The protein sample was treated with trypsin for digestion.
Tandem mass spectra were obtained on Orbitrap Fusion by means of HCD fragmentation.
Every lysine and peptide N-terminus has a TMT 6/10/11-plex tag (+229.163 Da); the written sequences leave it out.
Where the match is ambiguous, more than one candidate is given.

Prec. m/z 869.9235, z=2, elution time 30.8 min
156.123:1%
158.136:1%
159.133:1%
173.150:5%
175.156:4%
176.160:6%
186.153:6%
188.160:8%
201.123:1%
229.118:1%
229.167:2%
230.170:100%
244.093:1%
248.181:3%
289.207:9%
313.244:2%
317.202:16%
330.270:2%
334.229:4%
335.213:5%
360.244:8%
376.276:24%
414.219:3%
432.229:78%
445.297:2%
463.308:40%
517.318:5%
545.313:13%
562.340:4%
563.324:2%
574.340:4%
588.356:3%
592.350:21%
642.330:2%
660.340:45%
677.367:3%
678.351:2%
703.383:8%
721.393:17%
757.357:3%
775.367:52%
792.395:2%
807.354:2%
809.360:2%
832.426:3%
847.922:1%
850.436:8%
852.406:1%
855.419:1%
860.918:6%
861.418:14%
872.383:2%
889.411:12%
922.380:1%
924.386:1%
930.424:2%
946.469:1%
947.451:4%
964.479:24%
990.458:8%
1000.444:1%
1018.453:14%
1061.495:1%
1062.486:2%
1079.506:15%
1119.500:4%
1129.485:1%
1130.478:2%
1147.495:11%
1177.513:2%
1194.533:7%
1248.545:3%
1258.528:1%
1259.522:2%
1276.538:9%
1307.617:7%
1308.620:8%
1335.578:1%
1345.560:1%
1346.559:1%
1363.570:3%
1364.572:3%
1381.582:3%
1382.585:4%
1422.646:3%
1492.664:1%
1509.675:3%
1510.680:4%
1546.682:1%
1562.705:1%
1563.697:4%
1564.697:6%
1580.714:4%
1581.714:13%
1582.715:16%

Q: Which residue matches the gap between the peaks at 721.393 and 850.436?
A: Here the gap is 129.043, a match for glutamate (E) with its residue mass of 129.043.

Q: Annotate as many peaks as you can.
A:
mz,ion
376.28,y1 +K
463.31,y2 +S
592.35,y3 +E
721.39,y4 +E
850.44,y5 +E
964.48,y6 +N
1079.51,y7 +D
1194.53,y8 +D
1307.62,y9 +L
1422.65,y10 +D
317.20,b1 +S
432.23,b2 +D
545.31,b3 +L
660.34,b4 +D
775.37,b5 +D
889.41,b6 +N
1018.45,b7 +E
1147.50,b8 +E
1276.54,b9 +E
1363.57,b10 +S
445.30,y2-H2O
574.34,y3-H2O
703.38,y4-H2O
832.43,y5-H2O
946.47,y6-H2O
947.45,y6-NH3
1061.50,y7-H2O
1062.49,y7-NH3
1177.51,y8-NH3
414.22,b2-H2O
642.33,b4-H2O
757.36,b5-H2O
872.38,b6-NH3
1000.44,b7-H2O
1129.49,b8-H2O
1130.48,b8-NH3
1258.53,b9-H2O
1259.52,b9-NH3
1345.56,b10-H2O
289.21,a1
517.32,a3
990.46,a7
1119.50,a8
1248.55,a9
1335.58,a10
860.92,p-H2O++
861.42,p-NH3++
201.12,DL-CO internal
229.12,DL internal
244.09,NE internal
230.17,cleaved tag
1308.62,y9 M+1
1346.56,b10-H2O M+1
1364.57,b10 M+1

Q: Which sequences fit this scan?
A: {"SDLDDNEEESK": 0.99}

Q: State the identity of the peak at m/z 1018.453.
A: The peak at m/z 1018.453 is b7: the first 7 residues (SDLDDNE), charge 1+.

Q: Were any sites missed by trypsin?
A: No missed sites.

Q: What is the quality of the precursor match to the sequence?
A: The calculated m/z comes out at 869.9228, for an error of +0.8 ppm.

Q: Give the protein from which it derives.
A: SD17909p (Cnx99A, Q86P47), residues 642 to 652.